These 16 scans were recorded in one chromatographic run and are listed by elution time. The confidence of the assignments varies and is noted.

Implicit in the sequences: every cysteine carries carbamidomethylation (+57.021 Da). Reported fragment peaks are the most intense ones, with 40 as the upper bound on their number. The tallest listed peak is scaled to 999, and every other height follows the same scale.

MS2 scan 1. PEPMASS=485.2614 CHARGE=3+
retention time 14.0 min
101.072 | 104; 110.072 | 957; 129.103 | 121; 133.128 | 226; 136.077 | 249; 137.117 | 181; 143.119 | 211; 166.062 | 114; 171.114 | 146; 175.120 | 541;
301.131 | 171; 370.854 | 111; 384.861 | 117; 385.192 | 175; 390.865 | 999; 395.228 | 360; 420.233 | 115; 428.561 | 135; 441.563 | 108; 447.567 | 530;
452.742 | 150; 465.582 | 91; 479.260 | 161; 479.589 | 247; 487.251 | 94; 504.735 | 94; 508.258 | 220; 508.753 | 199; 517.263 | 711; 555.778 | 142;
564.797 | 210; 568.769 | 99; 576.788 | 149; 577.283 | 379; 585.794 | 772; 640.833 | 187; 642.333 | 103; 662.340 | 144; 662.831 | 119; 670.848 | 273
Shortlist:
1. LGIHEDSTNRRR, probability 99%
Ions assigned:
- 175.120: y1+
- 395.228: y6++
- 452.742: y7++
- 517.263: y8++
- 585.794: y9++
- 390.865: y9+++
- 642.333: y10++
- 428.561: y10+++
- 670.848: y11++
- 447.567: y11+++
- 171.114: b2+
- 508.258: y8-H2O++
- 508.753: y8-NH3++
- 576.788: y9-H2O++
- 577.283: y9-NH3++
- 662.340: y11-NH3++
- 143.119: a2+
- 479.260: prec-H2O+++
- 479.589: prec-NH3+++
- 110.072: imm H

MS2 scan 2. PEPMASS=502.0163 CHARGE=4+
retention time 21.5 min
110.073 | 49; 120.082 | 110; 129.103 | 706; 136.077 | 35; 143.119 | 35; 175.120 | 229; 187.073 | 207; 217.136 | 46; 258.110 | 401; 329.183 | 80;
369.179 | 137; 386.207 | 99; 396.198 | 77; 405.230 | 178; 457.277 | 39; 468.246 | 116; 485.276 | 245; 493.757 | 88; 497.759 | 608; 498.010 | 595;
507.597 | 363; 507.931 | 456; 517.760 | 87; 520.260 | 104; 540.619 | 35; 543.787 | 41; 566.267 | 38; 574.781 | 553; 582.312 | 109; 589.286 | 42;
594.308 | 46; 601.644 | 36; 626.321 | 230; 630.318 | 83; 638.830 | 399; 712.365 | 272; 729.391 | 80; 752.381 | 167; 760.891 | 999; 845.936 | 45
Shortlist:
1. KGEAVPFKNKDRDDMVR, probability 99%
Ions assigned:
- 175.120: y1+
- 405.230: y3+
- 520.260: y4+
- 396.198: y6++
- 517.760: y8++
- 574.781: y9++
- 638.830: y10++
- 712.365: y11++
- 760.891: y12++
- 507.597: y12+++
- 540.619: y13+++
- 626.321: y16+++
- 386.207: b4+
- 485.276: b5+
- 566.267: y9-NH3++
- 630.318: y10-NH3++
- 752.381: y12-NH3++
- 369.179: b4-NH3+
- 468.246: b5-NH3+
- 457.277: a5+
- 497.759: prec-NH3++++
- 187.073: internal GE
- 258.110: internal GEA
- 120.082: imm F
- 498.010: prec-NH3++++ M+1
- 507.931: y12+++ M+1

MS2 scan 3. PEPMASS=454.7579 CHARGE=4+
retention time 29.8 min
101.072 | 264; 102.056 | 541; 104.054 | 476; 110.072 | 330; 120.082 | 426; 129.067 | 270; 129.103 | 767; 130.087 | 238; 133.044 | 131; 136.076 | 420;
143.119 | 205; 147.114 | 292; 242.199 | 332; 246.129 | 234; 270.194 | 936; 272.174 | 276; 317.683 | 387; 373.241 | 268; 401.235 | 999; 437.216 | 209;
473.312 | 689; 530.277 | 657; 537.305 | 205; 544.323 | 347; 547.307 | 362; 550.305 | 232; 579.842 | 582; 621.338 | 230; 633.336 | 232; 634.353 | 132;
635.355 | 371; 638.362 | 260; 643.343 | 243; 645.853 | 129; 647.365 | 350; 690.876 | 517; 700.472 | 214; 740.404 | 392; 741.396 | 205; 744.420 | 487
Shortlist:
1. RLMEQACNIKVPTKK, probability 99%
Ions assigned:
- 147.114: y1+
- 473.312: y4+
- 700.472: y6+
- 544.323: y9++
- 579.842: y10++
- 270.194: b2+
- 401.235: b3+
- 530.277: b4+
- 129.103: y1-H2O+
- 130.087: y1-NH3+
- 635.355: y11-NH3++
- 242.199: a2+
- 373.241: a3+
- 101.072: imm Q
- 102.056: imm E
- 104.054: imm M
- 133.044: imm C(cam)

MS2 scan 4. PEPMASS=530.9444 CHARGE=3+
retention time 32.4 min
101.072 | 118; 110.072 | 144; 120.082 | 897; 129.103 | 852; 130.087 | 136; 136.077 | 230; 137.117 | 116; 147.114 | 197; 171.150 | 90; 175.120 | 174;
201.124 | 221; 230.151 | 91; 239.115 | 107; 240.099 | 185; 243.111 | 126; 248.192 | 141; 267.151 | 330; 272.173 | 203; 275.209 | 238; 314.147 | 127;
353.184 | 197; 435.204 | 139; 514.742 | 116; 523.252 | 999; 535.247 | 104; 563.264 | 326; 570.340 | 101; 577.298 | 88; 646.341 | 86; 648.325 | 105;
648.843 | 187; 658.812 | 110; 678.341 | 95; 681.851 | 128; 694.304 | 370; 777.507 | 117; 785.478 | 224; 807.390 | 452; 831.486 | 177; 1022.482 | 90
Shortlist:
1. FFKDMPHNALDKK, probability 90%
Ions assigned:
- 147.114: y1+
- 275.209: y2+
- 648.843: y11++
- 658.812: b11++
- 129.103: y1-H2O+
- 130.087: y1-NH3+
- 267.151: a2+
- 110.072: imm H
- 120.082: imm F

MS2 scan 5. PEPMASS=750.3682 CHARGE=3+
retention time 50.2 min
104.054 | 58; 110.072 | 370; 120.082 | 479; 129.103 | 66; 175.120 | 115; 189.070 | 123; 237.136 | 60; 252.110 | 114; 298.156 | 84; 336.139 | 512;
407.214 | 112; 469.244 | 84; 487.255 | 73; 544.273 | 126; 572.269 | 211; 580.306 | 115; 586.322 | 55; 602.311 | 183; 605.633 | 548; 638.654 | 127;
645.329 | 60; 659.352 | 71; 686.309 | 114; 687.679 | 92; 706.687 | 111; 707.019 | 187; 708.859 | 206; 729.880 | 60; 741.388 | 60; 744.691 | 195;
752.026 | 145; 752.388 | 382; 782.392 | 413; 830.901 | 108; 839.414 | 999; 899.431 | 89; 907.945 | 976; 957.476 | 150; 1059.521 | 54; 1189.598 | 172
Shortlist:
1. MGFVHNFQESNSLRPVACR, probability 99%
Ions assigned:
- 175.120: y1+
- 602.311: y5+
- 580.306: y10++
- 708.859: y12++
- 782.392: y13++
- 839.414: y14++
- 907.945: y15++
- 957.476: y16++
- 638.654: y16+++
- 687.679: y17+++
- 1059.521: y18++
- 706.687: y18+++
- 189.070: b2+
- 336.139: b3+
- 572.269: b5+
- 686.309: b6+
- 741.388: y6-NH3+
- 830.901: y14-NH3++
- 899.431: y15-NH3++
- 544.273: a5+
- 744.691: prec-NH3+++
- 237.136: internal VH
- 252.110: internal HN
- 104.054: imm M
- 110.072: imm H
- 120.082: imm F
- 707.019: y18+++ M+1

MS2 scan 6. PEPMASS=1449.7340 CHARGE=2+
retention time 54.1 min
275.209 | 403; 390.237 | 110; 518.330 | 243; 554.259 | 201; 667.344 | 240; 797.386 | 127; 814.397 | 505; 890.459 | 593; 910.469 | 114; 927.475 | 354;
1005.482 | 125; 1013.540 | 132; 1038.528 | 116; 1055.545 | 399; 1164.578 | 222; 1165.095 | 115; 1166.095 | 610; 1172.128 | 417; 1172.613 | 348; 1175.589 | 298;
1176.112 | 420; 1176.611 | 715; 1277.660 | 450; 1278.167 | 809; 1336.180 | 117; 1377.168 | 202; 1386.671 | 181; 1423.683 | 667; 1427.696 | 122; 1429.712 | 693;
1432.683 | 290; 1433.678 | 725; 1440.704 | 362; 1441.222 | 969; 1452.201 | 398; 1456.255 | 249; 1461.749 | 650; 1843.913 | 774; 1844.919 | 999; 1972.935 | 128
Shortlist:
1. TQDGVALEIQPLNSQEGIDNEEKDKK, probability 90%
Ions assigned:
- 275.209: y2+
- 390.237: y3+
- 518.330: y4+
- 890.459: y7+
- 1005.482: y8+
- 1175.589: y10+
- 1432.683: y12+
- 1843.913: y16+
- 1277.660: y23++
- 814.397: b8+
- 927.475: b9+
- 1055.545: b10+
- 554.259: b6-H2O+
- 667.344: b7-H2O+
- 910.469: b9-NH3+
- 1038.528: b10-NH3+
- 1440.704: prec-H2O++
- 1441.222: prec-NH3++
- 1278.167: y23++ M+1
- 1844.919: y16+ M+1

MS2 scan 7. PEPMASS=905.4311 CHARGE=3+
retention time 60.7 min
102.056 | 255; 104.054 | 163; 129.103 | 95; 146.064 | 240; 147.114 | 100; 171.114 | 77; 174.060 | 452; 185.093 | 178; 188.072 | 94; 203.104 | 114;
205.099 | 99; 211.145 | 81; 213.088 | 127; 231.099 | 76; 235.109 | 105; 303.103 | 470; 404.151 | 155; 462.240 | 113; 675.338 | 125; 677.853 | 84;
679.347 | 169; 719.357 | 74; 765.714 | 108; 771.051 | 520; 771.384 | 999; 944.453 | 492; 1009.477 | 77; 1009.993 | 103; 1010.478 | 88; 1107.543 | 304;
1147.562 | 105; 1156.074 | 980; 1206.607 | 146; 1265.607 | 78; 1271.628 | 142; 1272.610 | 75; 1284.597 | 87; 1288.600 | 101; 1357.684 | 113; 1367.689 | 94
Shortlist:
1. (ac)-METPPVNTIGEKDTSQPQQEWEK, probability 90%
Ions assigned:
- 147.114: y1+
- 462.240: y3+
- 944.453: y7+
- 1009.477: y17++
- 1107.543: y19++
- 1156.074: y20++
- 771.051: y20+++
- 1206.607: y21++
- 174.060: b1+
- 303.103: b2+
- 404.151: b3+
- 1284.597: b22++
- 129.103: y1-H2O+
- 1147.562: y20-NH3++
- 146.064: a1+
- 171.114: internal IG
- 203.104: internal ET-CO
- 213.088: internal ET-H2O
- 231.099: internal ET
- 102.056: imm E
- 104.054: imm M
- 771.384: y20+++ M+1

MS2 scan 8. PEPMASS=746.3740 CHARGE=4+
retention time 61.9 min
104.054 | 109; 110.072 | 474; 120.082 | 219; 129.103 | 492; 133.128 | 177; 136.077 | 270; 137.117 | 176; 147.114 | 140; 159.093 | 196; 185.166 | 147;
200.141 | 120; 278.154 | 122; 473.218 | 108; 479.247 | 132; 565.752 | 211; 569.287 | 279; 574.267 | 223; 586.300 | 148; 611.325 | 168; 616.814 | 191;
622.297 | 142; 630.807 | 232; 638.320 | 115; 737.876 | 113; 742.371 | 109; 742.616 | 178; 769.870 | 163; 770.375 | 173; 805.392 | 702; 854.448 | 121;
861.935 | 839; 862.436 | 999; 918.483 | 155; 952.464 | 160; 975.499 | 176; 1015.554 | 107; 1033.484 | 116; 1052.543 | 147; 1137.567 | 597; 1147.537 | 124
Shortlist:
1. KSQKWDEMNILATYHPADKDYGLMK, probability 90%
Ions assigned:
- 147.114: y1+
- 278.154: y2+
- 611.325: y5+
- 854.448: y7+
- 1137.567: y10+
- 569.287: y10++
- 769.870: y13++
- 805.392: y14++
- 861.935: y15++
- 918.483: y16++
- 975.499: y17++
- 1033.484: b8+
- 574.267: b9++
- 630.807: b10++
- 129.103: y1-H2O+
- 565.752: b9-NH3++
- 622.297: b10-NH3++
- 473.218: internal ATYH
- 104.054: imm M
- 110.072: imm H
- 136.077: imm Y
- 159.093: imm W
- 770.375: y13++ M+1
- 862.436: y15++ M+1

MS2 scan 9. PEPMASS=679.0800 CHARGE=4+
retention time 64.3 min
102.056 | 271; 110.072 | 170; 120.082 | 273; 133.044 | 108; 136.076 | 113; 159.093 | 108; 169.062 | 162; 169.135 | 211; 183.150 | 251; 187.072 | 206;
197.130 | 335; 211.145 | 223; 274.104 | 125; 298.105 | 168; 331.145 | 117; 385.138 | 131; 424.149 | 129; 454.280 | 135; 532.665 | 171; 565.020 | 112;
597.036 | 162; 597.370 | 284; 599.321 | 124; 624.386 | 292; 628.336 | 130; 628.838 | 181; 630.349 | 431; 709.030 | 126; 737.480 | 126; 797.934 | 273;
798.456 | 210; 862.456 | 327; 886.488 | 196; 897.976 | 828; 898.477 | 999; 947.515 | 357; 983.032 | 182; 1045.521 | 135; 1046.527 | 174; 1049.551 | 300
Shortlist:
1. EGESGECAVAESEDRAADLLAVHAVK, probability 90%
Ions assigned:
- 454.280: y4+
- 624.386: y6+
- 797.934: y15++
- 862.456: y16++
- 897.976: y17++
- 947.515: y18++
- 983.032: y19++
- 709.030: y20+++
- 187.072: b2+
- 169.062: b2-H2O+
- 298.105: b3-H2O+
- 385.138: b4-H2O+
- 102.056: a1+
- 274.104: internal GES
- 331.145: internal CAV
- 110.072: imm H
- 133.044: imm C(cam)
- 898.477: y17++ M+1

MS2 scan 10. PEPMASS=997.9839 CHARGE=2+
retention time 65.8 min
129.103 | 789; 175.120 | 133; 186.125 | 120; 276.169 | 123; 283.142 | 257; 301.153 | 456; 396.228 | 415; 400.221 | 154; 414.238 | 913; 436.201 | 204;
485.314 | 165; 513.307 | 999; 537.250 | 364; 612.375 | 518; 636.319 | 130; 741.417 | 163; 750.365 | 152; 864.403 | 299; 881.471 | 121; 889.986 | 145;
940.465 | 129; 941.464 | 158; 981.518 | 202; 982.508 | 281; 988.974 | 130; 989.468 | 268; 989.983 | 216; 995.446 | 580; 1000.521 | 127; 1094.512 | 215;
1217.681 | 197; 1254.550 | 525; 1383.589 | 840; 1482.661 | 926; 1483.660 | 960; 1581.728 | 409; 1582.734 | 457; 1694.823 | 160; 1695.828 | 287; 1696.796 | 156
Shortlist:
1. DGKLVVECVMNNVTCTR, probability 99%
Ions assigned:
- 175.120: y1+
- 276.169: y2+
- 436.201: y3+
- 537.250: y4+
- 636.319: y5+
- 750.365: y6+
- 864.403: y7+
- 995.446: y8+
- 1094.512: y9+
- 1254.550: y10+
- 1383.589: y11+
- 1482.661: y12+
- 1581.728: y13+
- 1694.823: y14+
- 940.465: y16++
- 301.153: b3+
- 414.238: b4+
- 513.307: b5+
- 612.375: b6+
- 741.417: b7+
- 1000.521: b9+
- 283.142: b3-H2O+
- 396.228: b4-H2O+
- 982.508: b9-H2O+
- 485.314: a5+
- 988.974: prec-H2O++
- 989.468: prec-NH3++
- 186.125: internal GK
- 1483.660: y12+ M+1
- 1582.734: y13+ M+1
- 1695.828: y14+ M+1

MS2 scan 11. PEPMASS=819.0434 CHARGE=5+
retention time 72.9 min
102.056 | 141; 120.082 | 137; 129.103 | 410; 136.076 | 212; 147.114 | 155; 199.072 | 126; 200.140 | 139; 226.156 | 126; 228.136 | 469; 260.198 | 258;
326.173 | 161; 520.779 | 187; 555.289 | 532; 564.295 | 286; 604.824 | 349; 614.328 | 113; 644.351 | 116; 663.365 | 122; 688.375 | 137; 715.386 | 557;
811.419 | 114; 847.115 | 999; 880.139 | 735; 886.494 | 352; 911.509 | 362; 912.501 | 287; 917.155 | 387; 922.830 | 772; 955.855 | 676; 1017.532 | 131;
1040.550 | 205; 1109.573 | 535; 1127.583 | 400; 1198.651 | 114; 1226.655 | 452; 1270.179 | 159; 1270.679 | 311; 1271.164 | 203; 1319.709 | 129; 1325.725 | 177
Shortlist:
1. KILCEAPVESVVQVSGTVISRPAGQENPKMPTGEIEIK, probability 90%
Ions assigned:
- 147.114: y1+
- 260.198: y2+
- 886.494: y8+
- 1017.532: y9+
- 1270.179: y24++
- 847.115: y24+++
- 1319.709: y25++
- 880.139: y25+++
- 922.830: y26+++
- 955.855: y27+++
- 644.351: b5+
- 715.386: b6+
- 911.509: b8+
- 1040.550: b9+
- 520.779: b9++
- 1127.583: b10+
- 564.295: b10++
- 1226.655: b11+
- 1325.725: b12+
- 663.365: b12++
- 912.501: b26+++
- 129.103: y1-H2O+
- 1109.573: b10-H2O+
- 555.289: b10-H2O++
- 604.824: b11-H2O++
- 1198.651: a11+
- 200.140: internal VQ-CO
- 226.156: internal PK
- 228.136: internal VQ
- 326.173: internal PVE
- 102.056: imm E
- 1270.679: y24++ M+1

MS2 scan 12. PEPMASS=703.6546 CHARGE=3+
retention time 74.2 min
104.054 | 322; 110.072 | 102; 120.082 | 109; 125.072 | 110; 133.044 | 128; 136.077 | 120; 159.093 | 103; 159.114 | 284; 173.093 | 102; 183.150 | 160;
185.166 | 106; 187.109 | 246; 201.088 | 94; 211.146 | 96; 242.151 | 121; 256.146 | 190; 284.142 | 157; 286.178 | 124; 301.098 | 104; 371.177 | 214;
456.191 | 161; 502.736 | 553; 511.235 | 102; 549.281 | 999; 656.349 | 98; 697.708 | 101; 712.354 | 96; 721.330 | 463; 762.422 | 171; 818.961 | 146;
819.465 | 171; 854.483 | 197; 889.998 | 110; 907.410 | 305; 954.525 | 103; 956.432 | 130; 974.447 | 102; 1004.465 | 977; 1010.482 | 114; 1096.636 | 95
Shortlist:
1. SVVCPICASMPWGDPNYR, probability 90%
Ions assigned:
- 549.281: y4+
- 721.330: y6+
- 907.410: y7+
- 1004.465: y8+
- 502.736: y8++
- 187.109: b2+
- 286.178: b3+
- 656.349: b6+
- 974.447: b9+
- 956.432: b9-H2O+
- 159.114: a2+
- 183.150: internal PI-CO
- 211.146: internal PI
- 256.146: internal PW-CO
- 284.142: internal PW
- 371.177: internal CPI
- 456.191: internal PWGD
- 104.054: imm M
- 133.044: imm C(cam)
- 136.077: imm Y
- 159.093: imm W

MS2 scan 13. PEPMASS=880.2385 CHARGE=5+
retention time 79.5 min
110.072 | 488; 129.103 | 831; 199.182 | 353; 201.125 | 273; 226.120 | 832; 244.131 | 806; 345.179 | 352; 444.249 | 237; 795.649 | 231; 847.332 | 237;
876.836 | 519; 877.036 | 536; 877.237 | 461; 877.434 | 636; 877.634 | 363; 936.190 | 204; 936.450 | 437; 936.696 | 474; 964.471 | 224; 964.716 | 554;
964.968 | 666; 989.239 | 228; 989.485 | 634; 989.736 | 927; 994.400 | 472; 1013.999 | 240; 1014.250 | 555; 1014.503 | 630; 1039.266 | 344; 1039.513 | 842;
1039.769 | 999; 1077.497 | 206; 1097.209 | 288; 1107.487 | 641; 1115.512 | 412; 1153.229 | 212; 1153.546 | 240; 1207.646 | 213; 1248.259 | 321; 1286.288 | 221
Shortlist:
1. DKTVVLGDLLIDDKDTVRGQEETPSWEHILFTCCHNR, probability 60%
Ions assigned:
- 847.332: y6+
- 994.400: y7+
- 1107.487: y8+
- 1077.497: y26+++
- 244.131: b2+
- 345.179: b3+
- 444.249: b4+
- 226.120: b2-H2O+
- 876.836: prec-NH3^5
- 110.072: imm H
- 877.036: prec-NH3^5 M+1
- 877.237: prec-NH3^5 M+2
- 877.434: prec-NH3^5 M+3

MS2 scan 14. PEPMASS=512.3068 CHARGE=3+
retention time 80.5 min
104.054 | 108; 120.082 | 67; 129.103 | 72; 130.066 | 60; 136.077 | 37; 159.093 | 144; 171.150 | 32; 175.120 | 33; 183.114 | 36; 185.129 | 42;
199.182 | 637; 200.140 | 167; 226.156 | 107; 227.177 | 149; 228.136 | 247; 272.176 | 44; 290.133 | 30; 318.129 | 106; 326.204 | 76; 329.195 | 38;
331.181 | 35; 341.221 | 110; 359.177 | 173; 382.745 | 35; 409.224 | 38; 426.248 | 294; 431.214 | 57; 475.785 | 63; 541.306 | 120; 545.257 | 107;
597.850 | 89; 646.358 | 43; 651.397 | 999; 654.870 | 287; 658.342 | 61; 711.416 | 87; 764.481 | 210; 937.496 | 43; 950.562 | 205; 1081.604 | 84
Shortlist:
1. LLNLMWLPKPPGR, probability 99%
Ions assigned:
- 175.120: y1+
- 329.195: y3+
- 426.248: y4+
- 651.397: y6+
- 326.204: y6++
- 764.481: y7+
- 382.745: y7++
- 950.562: y8+
- 475.785: y8++
- 1081.604: y9+
- 541.306: y9++
- 597.850: y10++
- 654.870: y11++
- 711.416: y12++
- 227.177: b2+
- 341.221: b3+
- 409.224: y4-NH3+
- 646.358: y11-NH3++
- 199.182: a2+
- 200.140: internal LN-CO
- 226.156: internal PK
- 228.136: internal LN
- 290.133: internal MW-CO
- 318.129: internal MW
- 359.177: internal NLM
- 431.214: internal LMW
- 545.257: internal NLMW
- 104.054: imm M
- 159.093: imm W

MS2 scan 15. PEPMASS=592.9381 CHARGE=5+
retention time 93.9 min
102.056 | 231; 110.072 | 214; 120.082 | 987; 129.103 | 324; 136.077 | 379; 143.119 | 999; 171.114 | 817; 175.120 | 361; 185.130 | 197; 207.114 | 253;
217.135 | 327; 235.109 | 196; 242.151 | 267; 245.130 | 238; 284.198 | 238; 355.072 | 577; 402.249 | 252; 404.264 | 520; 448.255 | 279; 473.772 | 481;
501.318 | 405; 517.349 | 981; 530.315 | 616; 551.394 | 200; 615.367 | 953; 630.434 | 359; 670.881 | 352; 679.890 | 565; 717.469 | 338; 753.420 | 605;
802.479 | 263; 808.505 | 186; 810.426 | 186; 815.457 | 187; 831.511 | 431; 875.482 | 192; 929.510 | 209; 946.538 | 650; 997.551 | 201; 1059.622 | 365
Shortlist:
1. LGIAYAIHKPFPFFEGLLDNSIITKR, probability 99%
Ions assigned:
- 175.120: y1+
- 404.264: y3+
- 517.349: y4+
- 630.434: y5+
- 717.469: y6+
- 831.511: y7+
- 946.538: y8+
- 473.772: y8++
- 1059.622: y9+
- 530.315: y9++
- 615.367: y11++
- 679.890: y12++
- 753.420: y13++
- 875.482: y15++
- 997.551: y17++
- 171.114: b2+
- 284.198: b3+
- 670.881: y12-H2O++
- 143.119: a2+
- 185.130: internal IA
- 207.114: internal AY-CO
- 217.135: internal PF-CO
- 235.109: internal AY
- 242.151: internal GIA
- 245.130: internal PF
- 102.056: imm E
- 110.072: imm H
- 120.082: imm F
- 136.077: imm Y

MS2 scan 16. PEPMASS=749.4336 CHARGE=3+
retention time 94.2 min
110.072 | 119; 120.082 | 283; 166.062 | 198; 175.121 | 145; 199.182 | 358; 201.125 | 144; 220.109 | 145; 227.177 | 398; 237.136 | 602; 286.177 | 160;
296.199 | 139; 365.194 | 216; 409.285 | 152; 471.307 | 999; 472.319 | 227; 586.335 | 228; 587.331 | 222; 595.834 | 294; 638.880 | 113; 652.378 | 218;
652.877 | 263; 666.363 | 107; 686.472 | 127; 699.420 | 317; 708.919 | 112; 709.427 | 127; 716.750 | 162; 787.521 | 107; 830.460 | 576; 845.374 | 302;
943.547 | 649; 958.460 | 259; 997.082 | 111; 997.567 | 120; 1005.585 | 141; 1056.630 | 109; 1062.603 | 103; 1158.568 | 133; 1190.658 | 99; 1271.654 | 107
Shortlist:
1. VHQLKDLLDQILMLDPAKR, probability 99%
Ions assigned:
- 175.121: y1+
- 471.307: y4+
- 586.335: y5+
- 699.420: y6+
- 830.460: y7+
- 943.547: y8+
- 1056.630: y9+
- 1005.585: y17++
- 237.136: b2+
- 365.194: b3+
- 1062.603: b9+
- 1190.658: b10+
- 595.834: b10++
- 652.378: b11++
- 708.919: b12++
- 199.182: internal LL-CO
- 227.177: internal LL
- 110.072: imm H
- 652.877: b11++ M+1
- 709.427: b12++ M+1

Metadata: Sample source (organism): Homo sapiens. Recorded for this sample: extract: whole proteome; method: triplex SILAC (light/medium/heavy), basic reversed-phase fractionation, Q Exactive; silac mix: light DMSO, medium lenalidomide 1 uM, heavy lenalidomide 10 uM; fraction: 16. Protein digestion was performed with trypsin. Dissociation method: HCD.